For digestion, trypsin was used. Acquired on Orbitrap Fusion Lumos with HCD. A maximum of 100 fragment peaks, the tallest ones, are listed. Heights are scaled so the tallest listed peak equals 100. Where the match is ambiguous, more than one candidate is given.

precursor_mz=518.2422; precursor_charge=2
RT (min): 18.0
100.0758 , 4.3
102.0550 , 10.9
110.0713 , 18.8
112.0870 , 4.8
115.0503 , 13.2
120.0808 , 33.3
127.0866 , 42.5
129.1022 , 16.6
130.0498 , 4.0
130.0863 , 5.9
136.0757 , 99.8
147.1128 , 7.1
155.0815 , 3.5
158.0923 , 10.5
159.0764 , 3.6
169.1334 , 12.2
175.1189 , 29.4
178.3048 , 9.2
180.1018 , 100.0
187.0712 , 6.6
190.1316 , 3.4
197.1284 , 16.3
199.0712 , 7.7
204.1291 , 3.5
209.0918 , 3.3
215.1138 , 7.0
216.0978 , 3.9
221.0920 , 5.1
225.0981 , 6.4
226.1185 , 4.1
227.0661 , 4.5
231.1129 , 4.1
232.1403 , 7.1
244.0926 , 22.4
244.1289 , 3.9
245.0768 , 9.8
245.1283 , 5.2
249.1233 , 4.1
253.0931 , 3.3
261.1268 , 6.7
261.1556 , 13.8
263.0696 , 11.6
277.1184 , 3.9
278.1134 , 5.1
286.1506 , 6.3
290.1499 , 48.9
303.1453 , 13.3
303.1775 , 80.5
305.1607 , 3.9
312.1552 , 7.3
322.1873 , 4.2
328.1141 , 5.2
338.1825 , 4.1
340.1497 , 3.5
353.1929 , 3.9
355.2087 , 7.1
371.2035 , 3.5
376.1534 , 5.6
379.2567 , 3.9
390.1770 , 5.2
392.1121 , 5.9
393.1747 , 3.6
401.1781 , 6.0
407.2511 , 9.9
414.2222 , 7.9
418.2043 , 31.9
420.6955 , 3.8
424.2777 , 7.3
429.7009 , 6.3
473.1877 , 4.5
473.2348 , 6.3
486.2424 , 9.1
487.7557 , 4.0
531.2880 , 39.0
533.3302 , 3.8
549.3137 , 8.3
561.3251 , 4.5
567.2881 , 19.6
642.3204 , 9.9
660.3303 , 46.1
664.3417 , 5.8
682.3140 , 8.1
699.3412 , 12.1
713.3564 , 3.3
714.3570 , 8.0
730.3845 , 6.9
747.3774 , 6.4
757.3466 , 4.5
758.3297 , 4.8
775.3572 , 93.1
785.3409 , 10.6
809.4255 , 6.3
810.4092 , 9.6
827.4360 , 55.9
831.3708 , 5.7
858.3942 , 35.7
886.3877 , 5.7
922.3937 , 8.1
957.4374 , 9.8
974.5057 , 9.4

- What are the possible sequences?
  * LM[Oxidation]DELDAGR | 0.99

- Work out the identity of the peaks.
  775.3572,y7
303.1775,y3
660.3303,y6
531.2880,y5
858.3942,y8-CH4SO
418.2043,y4
175.1189,y1
244.0926,internal DAG
197.1284,b2-CH4SO
102.0550,imm E
158.0923,y1-NH3
642.3204,y6-H2O
486.2424,p-CH4SO²⁺
922.3937,y8
312.1552,b3-CH4SO
232.1403,y2
215.1138,y2-NH3
261.1268,b2
286.1506,y3-NH3
401.1781,y4-NH3
392.1121,internal M[Oxidation]DE
376.1534,b3
758.3297,y7-NH3
112.0870,imm R-NH3
473.1877,internal DELD
757.3466,y7-H2O

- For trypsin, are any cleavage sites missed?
  None were missed.

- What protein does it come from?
  Tyrosinase copper-binding domain-containing protein (O3P69_004988, A0AAW0UDF1), residues 72 to 80 (not unique: other genes encoding it, 3).

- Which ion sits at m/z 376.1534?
  Peak m/z 376.1534 -> b3: the first 3 residues (LMD), charge 1+.

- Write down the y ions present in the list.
  y1, y2, y3, y4, y5, y6, y7 and y8.